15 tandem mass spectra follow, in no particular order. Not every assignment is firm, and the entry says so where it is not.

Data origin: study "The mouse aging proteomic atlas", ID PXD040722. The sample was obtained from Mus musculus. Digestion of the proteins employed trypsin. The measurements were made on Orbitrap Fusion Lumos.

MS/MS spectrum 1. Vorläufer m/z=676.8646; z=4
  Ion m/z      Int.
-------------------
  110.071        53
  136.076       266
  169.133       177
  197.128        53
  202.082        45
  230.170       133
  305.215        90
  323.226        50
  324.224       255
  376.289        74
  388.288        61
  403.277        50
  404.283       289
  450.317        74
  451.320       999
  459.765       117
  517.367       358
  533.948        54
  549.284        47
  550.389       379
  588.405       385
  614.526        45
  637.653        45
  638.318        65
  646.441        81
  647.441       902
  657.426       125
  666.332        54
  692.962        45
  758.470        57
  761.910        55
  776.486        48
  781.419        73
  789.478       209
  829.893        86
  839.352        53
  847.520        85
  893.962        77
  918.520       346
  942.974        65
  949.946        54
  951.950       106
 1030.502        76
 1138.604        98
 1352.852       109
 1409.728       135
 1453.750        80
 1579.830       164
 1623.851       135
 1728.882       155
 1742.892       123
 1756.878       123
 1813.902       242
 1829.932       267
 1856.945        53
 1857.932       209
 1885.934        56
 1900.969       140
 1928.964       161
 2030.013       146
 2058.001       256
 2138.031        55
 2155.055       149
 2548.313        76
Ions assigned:
  451.320 y1 +K(tmtpro)
  550.389 y2 +V
  647.441 y3 +P
  324.224 y3(2+)
  776.486 y4 +E
  847.520 y5 +A
  1453.750 y11
  1623.851 y13 +GI
  893.962 y14(2+) +Y
  2030.013 y16 +NE
  404.283 b1 +(tmtpro)-V
  517.367 b2 +L
  588.405 b3 +A
  789.478 b5 +SN
  918.520 b6 +E
  1138.604 b8 +YG
  1756.878 b14
  1857.932 b15 +T
  1928.964 b16 +A
  2058.001 b17 +E
  2155.055 b18 +P
  758.470 y4-H2O
  657.426 b4-H2O
  2138.031 b18-NH3
  376.289 a1
  1728.882 a14
  1829.932 a15
  1900.969 a16
  169.133 internal PV-CO
  197.128 internal PV
  202.082 internal SN
  136.076 Y immonium
  305.215 intact tag
Putative peptide: (tmtpro)-VLASNEYGIGLPAETAEPVK(tmtpro) and a calcium ion in place of two protons (+37.947 Da), position not fixed by the fragments
Certainty: 0.90

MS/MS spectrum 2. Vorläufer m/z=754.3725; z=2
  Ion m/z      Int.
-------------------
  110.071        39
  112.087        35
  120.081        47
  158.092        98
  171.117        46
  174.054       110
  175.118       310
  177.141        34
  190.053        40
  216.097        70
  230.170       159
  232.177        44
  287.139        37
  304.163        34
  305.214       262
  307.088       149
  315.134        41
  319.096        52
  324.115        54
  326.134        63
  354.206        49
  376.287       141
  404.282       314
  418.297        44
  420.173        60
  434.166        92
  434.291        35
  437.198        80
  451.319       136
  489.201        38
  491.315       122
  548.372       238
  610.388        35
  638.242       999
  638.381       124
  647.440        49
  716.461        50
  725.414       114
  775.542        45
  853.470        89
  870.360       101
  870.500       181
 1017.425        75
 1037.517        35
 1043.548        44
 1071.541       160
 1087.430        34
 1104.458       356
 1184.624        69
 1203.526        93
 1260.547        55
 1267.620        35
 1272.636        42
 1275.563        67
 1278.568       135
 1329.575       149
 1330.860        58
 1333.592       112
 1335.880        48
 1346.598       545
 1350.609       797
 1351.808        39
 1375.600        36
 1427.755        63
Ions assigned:
  175.118 y1 +R
  324.115 y2 +C[+45.9877]
  437.198 y3 +L
  870.360 y6 +SQW[+31.9898]
  1017.425 y7 +F
  1104.458 y8 +S
  404.282 b1 +[+304.2071]-V
  491.315 b2 +S
  638.381 b3 +F
  725.414 b4 +S
  853.470 b5 +Q
  1071.541 b6 +W[+31.9898]
  1184.624 b7 +L
  158.092 y1-NH3
  307.088 y2-NH3
  420.173 y3-NH3
  638.242 y4-NH3
  1087.430 y8-NH3
  376.287 a1
  610.388 a3
  1043.548 a6
  216.097 internal SQ
  434.166 internal SQW[+31.9898]
  112.087 R-NH3 immonium
  120.081 F immonium
  305.214 intact tag
Putative peptide: [+304.2071]-VSFSQW[+31.9898]LC[+45.9877]R
Certainty: 0.40

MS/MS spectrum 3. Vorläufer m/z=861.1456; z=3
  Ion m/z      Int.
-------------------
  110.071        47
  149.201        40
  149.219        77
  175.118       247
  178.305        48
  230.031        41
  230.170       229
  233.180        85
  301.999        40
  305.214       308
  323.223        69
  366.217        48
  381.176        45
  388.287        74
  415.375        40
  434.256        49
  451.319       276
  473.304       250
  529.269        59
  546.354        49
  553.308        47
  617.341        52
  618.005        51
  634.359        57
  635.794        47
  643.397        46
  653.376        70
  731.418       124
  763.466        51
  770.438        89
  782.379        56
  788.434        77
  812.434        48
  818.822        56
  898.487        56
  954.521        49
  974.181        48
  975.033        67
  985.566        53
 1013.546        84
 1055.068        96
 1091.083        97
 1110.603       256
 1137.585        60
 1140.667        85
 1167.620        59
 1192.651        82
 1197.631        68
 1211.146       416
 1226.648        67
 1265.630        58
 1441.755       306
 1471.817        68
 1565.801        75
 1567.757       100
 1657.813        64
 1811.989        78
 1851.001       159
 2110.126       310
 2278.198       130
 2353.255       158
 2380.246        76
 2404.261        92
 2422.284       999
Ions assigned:
  175.118 y1 +R
  634.359 y6
  731.418 y7 +P
  366.217 y7(2+)
  788.434 y8 +G
  1013.546 y10 +PQ
  1110.603 y11 +P
  1197.631 y12 +S
  1441.755 y14 +PF
  1811.989 y17 +TLR
  1055.068 y20(2+) +PAE
  473.304 b2 +(tmtpro)-PA
  770.438 b5 +PAE
  1140.667 b8 +TLR
  1471.817 b11 +PFS
  1851.001 b15
  617.341 y6-NH3
  305.214 intact tag
Putative peptide: (tmtpro)-PAPAETLRPFSPPQGPPPPPAR
Certainty: 0.90
Formula: C113[13C]7H186N30[15N]2O31

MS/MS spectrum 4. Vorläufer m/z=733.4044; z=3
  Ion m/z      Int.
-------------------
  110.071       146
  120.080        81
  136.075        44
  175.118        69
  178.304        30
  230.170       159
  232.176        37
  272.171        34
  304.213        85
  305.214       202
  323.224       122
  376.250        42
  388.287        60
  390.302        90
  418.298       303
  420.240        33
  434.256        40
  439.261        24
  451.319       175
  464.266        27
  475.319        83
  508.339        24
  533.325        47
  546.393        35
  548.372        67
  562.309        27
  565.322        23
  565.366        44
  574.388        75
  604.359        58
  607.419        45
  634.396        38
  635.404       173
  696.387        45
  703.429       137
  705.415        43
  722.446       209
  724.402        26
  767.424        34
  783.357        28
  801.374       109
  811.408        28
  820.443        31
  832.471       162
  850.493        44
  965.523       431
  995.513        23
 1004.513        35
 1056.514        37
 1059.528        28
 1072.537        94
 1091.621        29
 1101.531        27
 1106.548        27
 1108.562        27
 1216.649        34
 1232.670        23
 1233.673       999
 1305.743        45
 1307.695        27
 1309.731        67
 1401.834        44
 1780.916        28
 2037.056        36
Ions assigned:
  451.319 y1 +K(tmtpro)
  607.419 y2 +R
  304.213 y2(2+)
  722.446 y3 +D
  1233.673 y8
  418.298 b1 +(tmtpro)-L
  475.319 b2 +G
  574.388 b3 +V
  703.429 b4 +E
  850.493 b5 +F
  965.523 b6 +D
  705.415 y3-NH3
  820.443 y4-NH3
  1216.649 y8-NH3
  390.302 a1
  546.393 a3
  120.080 F immonium
  305.214 intact tag
Putative peptide: (tmtpro)-LGVEFDE(-h2o)ITADDRK(tmtpro)
Certainty: 0.70
Other contenders: (tmtpro)-LGVEFDEIT(-h2o)ADDRK(tmtpro) 0.15
These differ only in where the modification sits.

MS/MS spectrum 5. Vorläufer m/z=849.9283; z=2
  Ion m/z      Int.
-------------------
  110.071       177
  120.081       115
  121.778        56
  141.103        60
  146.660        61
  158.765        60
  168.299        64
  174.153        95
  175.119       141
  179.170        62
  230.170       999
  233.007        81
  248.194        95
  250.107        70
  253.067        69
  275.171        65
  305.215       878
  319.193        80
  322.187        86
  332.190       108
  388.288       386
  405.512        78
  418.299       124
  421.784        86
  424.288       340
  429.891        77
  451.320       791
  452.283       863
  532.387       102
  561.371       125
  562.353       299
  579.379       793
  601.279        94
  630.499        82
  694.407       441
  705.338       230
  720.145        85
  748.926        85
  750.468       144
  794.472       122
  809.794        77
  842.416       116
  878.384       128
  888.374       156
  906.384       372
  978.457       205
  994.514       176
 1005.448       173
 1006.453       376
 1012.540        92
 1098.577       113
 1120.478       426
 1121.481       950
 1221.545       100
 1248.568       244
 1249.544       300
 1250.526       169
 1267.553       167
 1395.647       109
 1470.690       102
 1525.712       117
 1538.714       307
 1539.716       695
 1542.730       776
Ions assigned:
  451.320 y1 +K[+304.2071]
  579.379 y2 +Q
  694.407 y3 +D
  1098.577 y6 +SW[+31.9898]V
  452.283 b1 +[+304.2071]-F
  601.279 b2 +C[+45.9877]
  906.384 b4 +SW[+31.9898]
  1005.448 b5 +V
  1120.478 b6 +D
  561.371 y2-H2O
  562.353 y2-NH3
  994.514 y5-NH3
  888.374 b4-H2O
  424.288 a1
  878.384 a4
  120.081 F immonium
  305.215 intact tag
Putative peptide: [+304.2071]-FC[+45.9877]SW[+31.9898]VDQK[+304.2071]
Certainty: 0.40

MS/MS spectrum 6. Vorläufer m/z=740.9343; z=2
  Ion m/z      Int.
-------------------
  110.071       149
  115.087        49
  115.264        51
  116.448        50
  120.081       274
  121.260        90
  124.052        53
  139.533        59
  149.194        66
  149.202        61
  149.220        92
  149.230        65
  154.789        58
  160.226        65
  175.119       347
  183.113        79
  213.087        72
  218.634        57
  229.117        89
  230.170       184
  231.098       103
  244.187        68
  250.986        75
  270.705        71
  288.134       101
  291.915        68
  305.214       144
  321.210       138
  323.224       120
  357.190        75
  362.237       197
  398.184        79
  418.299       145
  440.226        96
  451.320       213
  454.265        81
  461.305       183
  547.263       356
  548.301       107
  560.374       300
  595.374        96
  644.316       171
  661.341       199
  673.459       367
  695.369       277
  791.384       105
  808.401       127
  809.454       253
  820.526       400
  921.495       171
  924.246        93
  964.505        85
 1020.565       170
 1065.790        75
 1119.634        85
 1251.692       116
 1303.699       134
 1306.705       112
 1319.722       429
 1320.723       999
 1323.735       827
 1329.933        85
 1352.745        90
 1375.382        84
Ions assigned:
  175.119 y1 +R
  661.341 y5
  921.495 y7 +LF
  1020.565 y8 +V
  1119.634 y9 +V
  362.237 b1 +(tmtpro)-G
  461.305 b2 +V
  560.374 b3 +V
  673.459 b4 +L
  820.526 b5 +F
  357.190 y3-NH3
  547.263 y4-NH3
  644.316 y5-NH3
  791.384 y6-NH3
  120.081 F immonium
  305.214 intact tag
Putative peptide: (tmtpro)-GVVLFPW(kyn)QAR
Certainty: 0.90
Formula: C64[13C]7H110N16[15N]2O16

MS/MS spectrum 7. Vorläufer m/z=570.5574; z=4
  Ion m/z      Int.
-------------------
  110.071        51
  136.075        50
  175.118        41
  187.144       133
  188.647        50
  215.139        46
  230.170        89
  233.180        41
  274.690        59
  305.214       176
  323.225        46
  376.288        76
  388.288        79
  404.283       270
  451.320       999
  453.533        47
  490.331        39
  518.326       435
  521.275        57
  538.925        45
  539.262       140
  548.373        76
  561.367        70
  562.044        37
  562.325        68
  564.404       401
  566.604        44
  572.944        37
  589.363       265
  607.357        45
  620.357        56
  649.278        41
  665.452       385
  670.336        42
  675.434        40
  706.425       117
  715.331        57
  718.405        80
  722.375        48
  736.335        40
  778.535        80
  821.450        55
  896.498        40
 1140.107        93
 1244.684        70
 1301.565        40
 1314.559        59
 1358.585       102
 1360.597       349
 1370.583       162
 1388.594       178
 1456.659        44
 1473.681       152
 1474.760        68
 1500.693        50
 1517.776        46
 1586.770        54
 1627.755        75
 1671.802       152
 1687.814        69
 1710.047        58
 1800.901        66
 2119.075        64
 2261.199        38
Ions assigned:
  451.320 y1 +K(tmtpro)
  564.404 y2 +I
  665.452 y3 +T
  778.535 y4 +L
  404.283 b1 +(tmtpro)-V
  518.326 b2 +N
  589.363 b3 +A
  718.405 b4 +E
  1301.565 b9
  1388.594 b10 +S
  1370.583 b10-H2O
  376.288 a1
  490.331 a2
  561.367 a3
  1360.597 a10
  1140.107 p(2+)
  187.144 internal LT-CO
  215.139 internal LT
  305.214 intact tag
Putative peptide: (tmtpro)-VNAESTENNSLLTIK(tmtpro) and a calcium ion in place of two protons (+37.947 Da), position not fixed by the fragments
Certainty: 0.90

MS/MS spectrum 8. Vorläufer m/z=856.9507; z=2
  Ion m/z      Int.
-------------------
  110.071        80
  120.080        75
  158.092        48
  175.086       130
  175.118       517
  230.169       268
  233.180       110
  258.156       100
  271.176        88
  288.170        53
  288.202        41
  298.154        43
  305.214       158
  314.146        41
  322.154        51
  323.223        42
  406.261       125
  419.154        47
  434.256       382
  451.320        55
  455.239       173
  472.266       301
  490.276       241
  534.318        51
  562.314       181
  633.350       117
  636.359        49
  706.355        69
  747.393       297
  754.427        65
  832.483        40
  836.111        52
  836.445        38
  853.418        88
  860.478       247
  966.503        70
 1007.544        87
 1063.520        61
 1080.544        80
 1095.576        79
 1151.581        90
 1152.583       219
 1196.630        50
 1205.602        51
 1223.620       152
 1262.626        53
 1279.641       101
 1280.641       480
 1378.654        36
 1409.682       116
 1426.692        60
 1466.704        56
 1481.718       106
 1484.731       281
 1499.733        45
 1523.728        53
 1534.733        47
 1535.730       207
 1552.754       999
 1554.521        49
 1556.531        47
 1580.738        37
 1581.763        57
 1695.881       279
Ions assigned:
  175.118 y1 +R
  288.202 y2 +L
  490.276 y3 +W(ox)
  706.355 y5 +SE
  853.418 y6 +F
  966.503 y7 +L
  1080.544 y8 +N
  1151.581 y9 +A
  1279.641 y10 +Q
  434.256 b1 +(tmtpro)-E
  562.314 b2 +Q
  633.350 b3 +A
  747.393 b4 +N
  860.478 b5 +L
  1007.544 b6 +F
  1223.620 b8 +SE
  158.092 y1-NH3
  271.176 y2-NH3
  472.266 y3-H2O
  1063.520 y8-NH3
  1205.602 b8-H2O
  406.261 a1
  534.318 a2
  832.483 a5
  314.146 internal QAN
  419.154 internal SEW(ox)
  120.080 F immonium
  305.214 intact tag
Putative peptide: (tmtpro)-EQANLFSEW(ox)LR
Certainty: 0.75

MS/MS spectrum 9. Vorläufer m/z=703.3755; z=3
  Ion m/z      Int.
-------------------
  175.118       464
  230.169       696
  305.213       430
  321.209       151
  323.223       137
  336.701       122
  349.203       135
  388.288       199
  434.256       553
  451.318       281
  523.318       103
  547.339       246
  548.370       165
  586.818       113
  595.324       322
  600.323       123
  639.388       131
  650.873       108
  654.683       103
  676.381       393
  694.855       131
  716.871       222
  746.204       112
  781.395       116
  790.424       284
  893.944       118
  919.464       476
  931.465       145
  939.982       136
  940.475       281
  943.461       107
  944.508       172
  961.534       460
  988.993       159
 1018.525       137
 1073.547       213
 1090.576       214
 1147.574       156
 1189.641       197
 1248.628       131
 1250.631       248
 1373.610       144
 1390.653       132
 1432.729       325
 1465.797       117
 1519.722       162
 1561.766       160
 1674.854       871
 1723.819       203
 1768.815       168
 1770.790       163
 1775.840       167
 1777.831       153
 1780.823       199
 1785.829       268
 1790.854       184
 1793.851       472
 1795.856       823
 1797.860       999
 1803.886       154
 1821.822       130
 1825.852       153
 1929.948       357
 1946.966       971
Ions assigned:
  175.118 y1 +R
  961.534 y5
  1090.576 y6 +E
  1189.641 y7 +V
  595.324 y7(2+)
  1432.729 y9 +NE
  716.871 y9(2+)
  1561.766 y10 +E
  781.395 y10(2+)
  1674.854 y11 +L
  434.256 b1 +(tmtpro)-E
  547.339 b2 +L
  676.381 b3 +E
  790.424 b4 +N
  919.464 b5 +E
  1018.525 b6 +V
  1147.574 b7 +E
  944.508 y5-NH3
  1073.547 y6-NH3
  586.818 y7-NH3(2+)
  305.213 intact tag
Putative peptide: (tmtpro)-ELENEVEN(-nh3)EQK(tmtpro)R
Certainty: 0.45
Other contenders: (tmtpro)-ELENEVENEQ(-nh3)K(tmtpro)R 0.30
These differ only in where the modification sits.

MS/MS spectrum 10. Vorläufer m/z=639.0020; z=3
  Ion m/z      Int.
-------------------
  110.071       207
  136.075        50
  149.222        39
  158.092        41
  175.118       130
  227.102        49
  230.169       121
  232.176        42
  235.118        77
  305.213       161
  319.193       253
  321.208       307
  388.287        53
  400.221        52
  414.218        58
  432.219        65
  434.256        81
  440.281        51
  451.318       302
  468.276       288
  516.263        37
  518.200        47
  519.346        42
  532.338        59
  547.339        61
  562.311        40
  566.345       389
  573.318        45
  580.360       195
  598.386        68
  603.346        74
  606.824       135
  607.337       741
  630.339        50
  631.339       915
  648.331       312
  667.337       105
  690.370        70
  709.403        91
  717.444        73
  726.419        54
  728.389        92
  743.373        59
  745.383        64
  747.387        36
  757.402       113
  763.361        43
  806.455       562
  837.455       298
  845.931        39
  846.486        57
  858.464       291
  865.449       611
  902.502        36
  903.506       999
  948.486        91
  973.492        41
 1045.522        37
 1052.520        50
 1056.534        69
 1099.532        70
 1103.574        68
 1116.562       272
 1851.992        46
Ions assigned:
  451.318 y1 +K(tmtpro)
  580.360 y2 +E
  709.403 y3 +E
  806.455 y4 +P
  903.506 y5 +P
  468.276 b1 +(tmtpro)-Y
  631.339 b2 +Y
  728.389 b3 +P
  865.449 b4 +H
  948.486 b5-CH4SO
  440.281 a1
  603.346 a2
  837.455 a4
  227.102 internal PE
  235.118 internal PH
  110.071 H immonium
  136.075 Y immonium
  305.213 intact tag
Putative peptide: (tmtpro)-YYPHM(ox)PPEEK(tmtpro)
Certainty: 0.99
Formula: C76[13C]14H133N15[15N]4O24S

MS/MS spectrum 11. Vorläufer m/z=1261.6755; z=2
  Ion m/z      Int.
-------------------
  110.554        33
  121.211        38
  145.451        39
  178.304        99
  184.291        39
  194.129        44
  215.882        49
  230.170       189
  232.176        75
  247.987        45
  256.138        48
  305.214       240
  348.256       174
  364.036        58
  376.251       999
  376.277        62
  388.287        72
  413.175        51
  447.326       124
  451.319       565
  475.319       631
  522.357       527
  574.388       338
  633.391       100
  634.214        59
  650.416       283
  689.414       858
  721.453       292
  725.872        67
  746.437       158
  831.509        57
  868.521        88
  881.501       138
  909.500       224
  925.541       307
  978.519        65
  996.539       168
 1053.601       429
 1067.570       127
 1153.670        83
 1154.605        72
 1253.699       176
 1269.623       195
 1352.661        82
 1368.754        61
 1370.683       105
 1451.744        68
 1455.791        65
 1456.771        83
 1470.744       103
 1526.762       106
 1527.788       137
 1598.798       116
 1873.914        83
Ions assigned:
  451.319 y1 +K(tmtpro)
  522.357 y2 +A
  650.416 y3 +Q
  721.453 y4 +A
  868.521 y5 +F
  925.541 y6 +G
  1053.601 y8 +GA
  1368.754 y11 +DTV
  376.251 b1 +(tmtpro)-A
  475.319 b2 +V
  574.388 b3 +V
  689.414 b4 +N(deam)
  746.437 b5 +G
  909.500 b6 +Y
  996.539 b7 +S
  1067.570 b8 +A
  1154.605 b9 +S
  1269.623 b10 +D
  1370.683 b11 +T
  1526.762 b13 +VG
  633.391 y3-NH3
  978.519 b7-H2O
  1352.661 b11-H2O
  1451.744 b12-H2O
  348.256 a1
  447.326 a2
  881.501 a6
  305.214 intact tag
Putative peptide: (tmtpro)-AVVN(deam)GYSASDTVGAGFAQAK(tmtpro)
Certainty: 0.99
Formula: C99[13C]14H178N24[15N]4O36

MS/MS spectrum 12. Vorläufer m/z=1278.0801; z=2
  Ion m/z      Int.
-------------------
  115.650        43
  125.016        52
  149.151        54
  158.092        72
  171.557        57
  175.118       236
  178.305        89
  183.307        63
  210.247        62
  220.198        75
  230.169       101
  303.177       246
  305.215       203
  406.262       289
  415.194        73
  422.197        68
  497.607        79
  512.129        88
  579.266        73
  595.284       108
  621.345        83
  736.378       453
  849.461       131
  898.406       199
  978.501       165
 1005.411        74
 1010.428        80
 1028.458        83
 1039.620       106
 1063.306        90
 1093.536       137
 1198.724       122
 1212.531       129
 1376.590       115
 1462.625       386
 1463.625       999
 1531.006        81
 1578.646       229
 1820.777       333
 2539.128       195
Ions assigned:
  175.118 y1 +R
  303.177 y2 +Q
  595.284 y4 +YE
  898.406 y6 +W(ox)T
  1212.531 y9 +GQE
  1462.625 y11 +SY
  406.262 b1 +(tmtpro)-T
  621.345 b3 +TN
  736.378 b4 +D
  849.461 b5 +L
  978.501 b6 +E
  1093.536 b7 +D
  158.092 y1-NH3
  415.194 y3-NH3
  1010.428 y7-NH3
  305.215 intact tag
Putative peptide: (tmtpro)-TTNDLEDSYGQEW(ox)TYEQR
Certainty: 0.75

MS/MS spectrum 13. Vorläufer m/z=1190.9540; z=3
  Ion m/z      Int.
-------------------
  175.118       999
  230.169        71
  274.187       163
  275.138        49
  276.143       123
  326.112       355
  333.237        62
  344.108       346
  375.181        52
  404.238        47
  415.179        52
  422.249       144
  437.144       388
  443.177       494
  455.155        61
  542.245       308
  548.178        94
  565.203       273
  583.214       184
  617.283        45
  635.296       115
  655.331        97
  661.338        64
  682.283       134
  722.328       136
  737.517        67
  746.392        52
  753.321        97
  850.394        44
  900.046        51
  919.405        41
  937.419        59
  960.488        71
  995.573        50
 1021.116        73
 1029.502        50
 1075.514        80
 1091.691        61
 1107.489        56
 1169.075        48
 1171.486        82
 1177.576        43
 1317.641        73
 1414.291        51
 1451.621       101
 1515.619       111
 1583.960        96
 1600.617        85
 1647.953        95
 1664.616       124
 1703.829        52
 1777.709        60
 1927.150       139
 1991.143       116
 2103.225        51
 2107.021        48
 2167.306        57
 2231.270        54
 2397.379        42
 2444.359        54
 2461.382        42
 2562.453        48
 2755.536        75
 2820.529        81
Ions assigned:
  175.118 y1 +R
  326.112 y2 +C[+47.9847]
  455.155 y3 +E
  583.214 y4 +Q
  682.283 y5 +V
  753.321 y6 +A
  737.517 b1 +[+304.2071]-K[+304.2071]
  1647.953 b6
  995.573 b9(2+) +LTQ
  2103.225 b10 +L
  2231.270 b11 +Q
  2461.382 b13 +TE
  437.144 y3-H2O
  565.203 y4-H2O
  1583.960 b6-CH4SO
  2397.379 b13-CH4SO
  2444.359 b13-NH3
Putative peptide: [+304.2071]-K[+304.2071]K[+304.2071]M[+15.9949]ESDLTQLQTEVEEAVQEC[+47.9847]R
Certainty: 0.40

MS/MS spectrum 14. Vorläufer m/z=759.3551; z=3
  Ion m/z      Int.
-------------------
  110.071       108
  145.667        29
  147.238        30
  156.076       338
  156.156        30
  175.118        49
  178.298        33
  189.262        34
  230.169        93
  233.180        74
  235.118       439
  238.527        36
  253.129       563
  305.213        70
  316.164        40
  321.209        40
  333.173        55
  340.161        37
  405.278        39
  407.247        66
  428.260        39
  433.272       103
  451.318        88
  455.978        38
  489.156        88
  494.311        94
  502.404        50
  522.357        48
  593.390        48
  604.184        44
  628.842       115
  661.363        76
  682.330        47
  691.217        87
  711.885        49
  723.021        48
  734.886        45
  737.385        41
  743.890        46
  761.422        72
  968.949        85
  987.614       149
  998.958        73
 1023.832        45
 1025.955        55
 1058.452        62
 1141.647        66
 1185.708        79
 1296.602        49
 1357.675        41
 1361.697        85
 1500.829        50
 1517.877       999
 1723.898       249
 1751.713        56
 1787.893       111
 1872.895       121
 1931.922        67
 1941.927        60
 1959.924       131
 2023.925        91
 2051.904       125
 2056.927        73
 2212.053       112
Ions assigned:
  156.076 y1 +H
  253.129 y2 +P
  340.161 y3 +S
  489.156 y4 +C[+45.9877]
  604.184 y5 +D
  691.217 y6 +S
  433.272 b1 +[+304.2071]-Q
  1141.647 b4 +M[+15.9949]EK[+304.2071]
  628.842 b5(2+) +D
  743.890 b7(2+) +ET
  1787.893 b10 +VSD
  968.949 b11(2+) +C[+45.9877]
  2023.925 b12 +S
  235.118 y2-H2O
  734.886 b7-H2O(2+)
  1723.898 b10-CH4SO
  1872.895 b11-CH4SO
  1959.924 b12-CH4SO
  405.278 a1
  110.071 H immonium
  305.213 intact tag
Putative peptide: [+304.2071]-QM[+15.9949]EK[+304.2071]DETVSDC[+45.9877]SPH
Certainty: 0.90

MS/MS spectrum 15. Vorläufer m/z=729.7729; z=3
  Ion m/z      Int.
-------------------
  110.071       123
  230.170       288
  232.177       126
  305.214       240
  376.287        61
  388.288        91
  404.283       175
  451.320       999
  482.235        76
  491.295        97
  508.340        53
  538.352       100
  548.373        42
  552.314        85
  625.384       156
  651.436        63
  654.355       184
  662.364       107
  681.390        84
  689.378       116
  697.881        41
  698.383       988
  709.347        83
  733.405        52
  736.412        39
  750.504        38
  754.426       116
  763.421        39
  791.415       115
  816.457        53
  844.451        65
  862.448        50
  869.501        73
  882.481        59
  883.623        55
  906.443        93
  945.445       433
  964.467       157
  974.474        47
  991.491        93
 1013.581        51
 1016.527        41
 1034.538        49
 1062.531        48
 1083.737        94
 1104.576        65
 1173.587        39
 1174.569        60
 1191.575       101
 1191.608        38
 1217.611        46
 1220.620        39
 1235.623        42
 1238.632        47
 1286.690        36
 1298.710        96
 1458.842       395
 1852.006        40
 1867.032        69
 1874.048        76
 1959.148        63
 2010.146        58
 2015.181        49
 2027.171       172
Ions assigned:
  451.320 y1 +K(tmtpro)
  883.623 y2 +K(tmtpro)
  1083.737 y4 +SL
  662.364 b2 +(tmtpro)-EK(succ)
  733.405 b3 +A
  862.448 b4 +E
  991.491 b5 +E
  1104.576 b6 +L
  1191.608 b7 +S
  1173.587 b7-H2O
  1286.690 b8-H2O
  305.214 intact tag
Putative peptide: (tmtpro)-EK(succ)AEELSLK(tmtpro)K(tmtpro)
Certainty: 0.90
Formula: C79[13C]21H170N16[15N]6O30